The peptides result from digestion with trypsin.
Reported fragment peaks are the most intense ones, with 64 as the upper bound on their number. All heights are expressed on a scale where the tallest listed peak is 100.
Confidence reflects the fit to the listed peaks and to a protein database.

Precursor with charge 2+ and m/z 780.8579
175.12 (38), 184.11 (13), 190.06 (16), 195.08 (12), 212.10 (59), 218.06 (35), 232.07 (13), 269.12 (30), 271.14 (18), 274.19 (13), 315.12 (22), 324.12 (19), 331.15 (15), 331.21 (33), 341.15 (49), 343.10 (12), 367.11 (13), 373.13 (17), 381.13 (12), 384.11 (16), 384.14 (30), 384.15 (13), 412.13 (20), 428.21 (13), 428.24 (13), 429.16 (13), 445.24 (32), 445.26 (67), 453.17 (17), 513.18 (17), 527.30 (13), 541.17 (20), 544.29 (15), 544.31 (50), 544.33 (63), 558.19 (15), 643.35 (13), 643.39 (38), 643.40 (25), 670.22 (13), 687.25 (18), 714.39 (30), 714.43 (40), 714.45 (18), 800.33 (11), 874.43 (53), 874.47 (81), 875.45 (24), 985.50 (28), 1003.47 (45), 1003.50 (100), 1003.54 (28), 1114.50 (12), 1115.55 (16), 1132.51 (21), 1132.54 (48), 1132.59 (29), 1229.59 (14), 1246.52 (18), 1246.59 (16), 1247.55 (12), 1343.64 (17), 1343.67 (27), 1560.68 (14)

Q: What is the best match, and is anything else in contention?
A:
- C[Carbamidomethyl]GPNEEC[Carbamidomethyl]AVVNGVR [0.99]

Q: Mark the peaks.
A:
y1	175.12
y2	274.19
y3	331.21
y4	445.26
y5	544.31
y6	643.39
y7	714.43
y8	874.47
y9	1003.50
y10	1132.54
y11	1246.59
y12	1343.64
b2	218.06
b3	315.12
b4	429.16
b5	558.19
b6	687.25
y4-NH3	428.21
y5-NH3	527.30
y9-H2O	985.50
y10-NH3	1115.55
y11-NH3	1229.59
b4-NH3	412.13
b5-NH3	541.17
b6-NH3	670.22
a2	190.06
precursor	1560.68
int(PN-CO)	184.11
int(PN)	212.10
int(C[Carbamidomethyl]A)	232.07
int(GPN)	269.12
int(VNG)	271.14
int(C[Carbamidomethyl]AV)	331.15
int(PNE)	341.15
int(NEE)	373.13

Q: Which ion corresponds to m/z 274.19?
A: Identity of m/z 274.19: y2 - the last 2 residues (VR), charge 1+.

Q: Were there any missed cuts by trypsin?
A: No missed sites.

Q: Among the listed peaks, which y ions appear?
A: y1, y2, y3, y4, y5, y6, y7, y8, y9, y10, y11 and y12.